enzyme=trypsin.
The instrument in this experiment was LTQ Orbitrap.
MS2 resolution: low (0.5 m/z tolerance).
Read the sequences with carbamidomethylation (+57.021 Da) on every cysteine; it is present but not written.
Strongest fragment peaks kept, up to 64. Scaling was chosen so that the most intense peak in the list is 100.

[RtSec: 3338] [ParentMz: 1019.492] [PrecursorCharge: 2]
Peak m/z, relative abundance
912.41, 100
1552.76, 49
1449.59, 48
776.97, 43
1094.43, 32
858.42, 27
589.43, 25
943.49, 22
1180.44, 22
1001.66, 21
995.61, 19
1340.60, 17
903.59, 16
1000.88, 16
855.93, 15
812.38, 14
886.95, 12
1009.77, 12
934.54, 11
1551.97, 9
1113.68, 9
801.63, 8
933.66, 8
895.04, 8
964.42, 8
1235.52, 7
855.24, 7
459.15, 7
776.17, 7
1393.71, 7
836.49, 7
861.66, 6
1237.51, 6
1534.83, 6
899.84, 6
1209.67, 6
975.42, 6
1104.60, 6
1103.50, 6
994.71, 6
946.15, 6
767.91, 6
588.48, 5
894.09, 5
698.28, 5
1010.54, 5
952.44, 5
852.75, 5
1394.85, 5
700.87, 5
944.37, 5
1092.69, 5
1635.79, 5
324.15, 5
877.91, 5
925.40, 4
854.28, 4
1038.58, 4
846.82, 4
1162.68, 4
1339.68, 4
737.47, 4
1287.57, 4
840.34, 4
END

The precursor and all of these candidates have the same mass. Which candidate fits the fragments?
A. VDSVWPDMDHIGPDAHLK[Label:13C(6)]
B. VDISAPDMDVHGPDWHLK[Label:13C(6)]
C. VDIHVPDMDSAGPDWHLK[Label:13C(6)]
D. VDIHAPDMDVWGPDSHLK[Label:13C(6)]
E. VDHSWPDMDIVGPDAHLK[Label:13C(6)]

B, sequence VDISAPDMDVHGPDWHLK[Label:13C(6)]. In terms of matched b and y ions, the counts are 6 for A, 20 for B, 13 for C, 6 for D and 6 for E.

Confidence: near certain, 99%
Ion assignments: [(589.43, "y4"), (698.28, "b7"), (776.97, "y13++"), (801.63, "y6"), (812.38, "y14++ or b8-NH3"), (840.34, "y7-H2O"), (855.93, "y15++"), (858.42, "y7"), (886.95, "b16++"), (903.59, "y16-H2O++"), (912.41, "y16++"), (934.54, "b17-H2O++"), (943.49, "b17++"), (995.61, "y8"), (1094.43, "y9"), (1162.68, "b11-H2O"), (1180.44, "b11"), (1209.67, "y10"), (1237.51, "b12"), (1340.60, "y11"), (1449.59, "b14"), (1534.83, "y13-H2O"), (1552.76, "y13"), (1635.79, "b15")]